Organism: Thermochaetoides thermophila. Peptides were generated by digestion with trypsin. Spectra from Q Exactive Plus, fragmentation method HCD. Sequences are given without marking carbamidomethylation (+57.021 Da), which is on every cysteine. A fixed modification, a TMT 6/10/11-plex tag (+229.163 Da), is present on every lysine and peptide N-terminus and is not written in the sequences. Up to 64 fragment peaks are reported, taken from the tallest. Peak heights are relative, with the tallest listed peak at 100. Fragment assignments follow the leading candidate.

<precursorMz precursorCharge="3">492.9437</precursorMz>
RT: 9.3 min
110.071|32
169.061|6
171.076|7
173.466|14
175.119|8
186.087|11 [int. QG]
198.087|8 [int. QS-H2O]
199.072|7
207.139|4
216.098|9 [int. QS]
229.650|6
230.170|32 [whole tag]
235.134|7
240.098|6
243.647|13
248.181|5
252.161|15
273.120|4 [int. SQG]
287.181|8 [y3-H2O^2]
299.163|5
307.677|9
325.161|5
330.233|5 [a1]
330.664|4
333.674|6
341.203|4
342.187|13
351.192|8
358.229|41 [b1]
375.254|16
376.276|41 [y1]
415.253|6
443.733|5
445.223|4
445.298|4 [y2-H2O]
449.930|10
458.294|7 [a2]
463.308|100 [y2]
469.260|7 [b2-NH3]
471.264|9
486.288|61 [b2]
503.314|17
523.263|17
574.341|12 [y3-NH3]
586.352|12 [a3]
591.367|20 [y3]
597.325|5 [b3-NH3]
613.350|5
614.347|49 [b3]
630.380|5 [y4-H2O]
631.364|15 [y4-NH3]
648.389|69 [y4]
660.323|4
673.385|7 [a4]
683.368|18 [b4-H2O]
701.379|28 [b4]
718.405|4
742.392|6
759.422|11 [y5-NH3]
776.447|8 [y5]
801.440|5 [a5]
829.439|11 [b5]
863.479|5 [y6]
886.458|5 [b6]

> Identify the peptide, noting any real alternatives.
1. QQQSQGQSK (99%)

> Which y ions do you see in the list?
y1, y2, y3, y4, y5 and y6.

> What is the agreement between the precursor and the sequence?
theoretical_mz=492.9439; error=-0.4 ppm.

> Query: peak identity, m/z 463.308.
At m/z 463.308: y2, corresponding to the last 2 residues (SK), charge 1+.